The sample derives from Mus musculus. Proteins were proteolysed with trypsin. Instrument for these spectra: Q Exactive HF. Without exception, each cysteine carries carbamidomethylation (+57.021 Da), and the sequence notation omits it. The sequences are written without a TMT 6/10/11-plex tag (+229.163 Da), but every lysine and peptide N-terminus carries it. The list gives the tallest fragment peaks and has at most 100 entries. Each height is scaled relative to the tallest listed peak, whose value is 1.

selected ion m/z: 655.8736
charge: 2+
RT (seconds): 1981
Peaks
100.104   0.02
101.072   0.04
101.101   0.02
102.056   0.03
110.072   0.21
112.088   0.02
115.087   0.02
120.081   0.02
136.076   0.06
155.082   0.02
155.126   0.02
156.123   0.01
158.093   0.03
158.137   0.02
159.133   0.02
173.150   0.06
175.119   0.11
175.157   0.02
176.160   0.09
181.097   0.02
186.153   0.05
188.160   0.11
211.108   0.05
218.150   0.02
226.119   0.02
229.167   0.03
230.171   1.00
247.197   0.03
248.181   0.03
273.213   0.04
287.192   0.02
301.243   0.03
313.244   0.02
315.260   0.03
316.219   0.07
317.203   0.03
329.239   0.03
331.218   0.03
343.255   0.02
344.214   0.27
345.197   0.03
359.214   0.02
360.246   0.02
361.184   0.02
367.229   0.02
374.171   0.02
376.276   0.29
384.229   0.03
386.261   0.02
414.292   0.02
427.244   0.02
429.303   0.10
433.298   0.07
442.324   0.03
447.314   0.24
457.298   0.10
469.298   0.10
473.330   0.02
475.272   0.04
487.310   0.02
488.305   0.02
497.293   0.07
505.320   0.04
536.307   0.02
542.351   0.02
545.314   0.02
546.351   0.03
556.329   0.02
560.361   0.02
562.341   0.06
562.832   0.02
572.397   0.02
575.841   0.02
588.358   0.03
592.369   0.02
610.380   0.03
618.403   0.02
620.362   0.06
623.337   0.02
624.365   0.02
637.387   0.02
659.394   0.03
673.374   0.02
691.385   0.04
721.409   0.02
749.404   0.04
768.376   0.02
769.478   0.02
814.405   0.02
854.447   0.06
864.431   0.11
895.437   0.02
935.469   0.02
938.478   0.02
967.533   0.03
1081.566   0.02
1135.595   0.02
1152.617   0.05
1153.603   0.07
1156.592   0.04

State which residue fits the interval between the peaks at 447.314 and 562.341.
Gap of 115.027 observed, consistent with residue mass 115.027 for aspartate (D).

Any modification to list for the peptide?
Negative.

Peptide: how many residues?
Number of residues: 7.

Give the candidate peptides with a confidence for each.
1) NIYEDAK, probability 99%

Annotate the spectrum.
Imm-E 102.056; Imm-Y 136.076; cleaved tag 230.171; a1 316.219; b1 344.214; y1 376.276; a2 429.303; y2 447.314; b2 457.298; y3-NH3 545.314; y3 562.341; a3 592.369; b3 620.362; y4-H2O 673.374; y4 691.385; a4 721.409; b4 749.404; y5 854.447; b5 864.431; b6 935.469; y6 967.533

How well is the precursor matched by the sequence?
The mass error is +3.3 ppm, as the calculated m/z is 655.8715.

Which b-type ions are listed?
b1, b2, b3, b4, b5 and b6.

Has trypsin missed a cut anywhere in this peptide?
The peptide contains none.

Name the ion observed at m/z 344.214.
m/z 344.214 corresponds to b1, i.e. the first residue (N), charge 1+.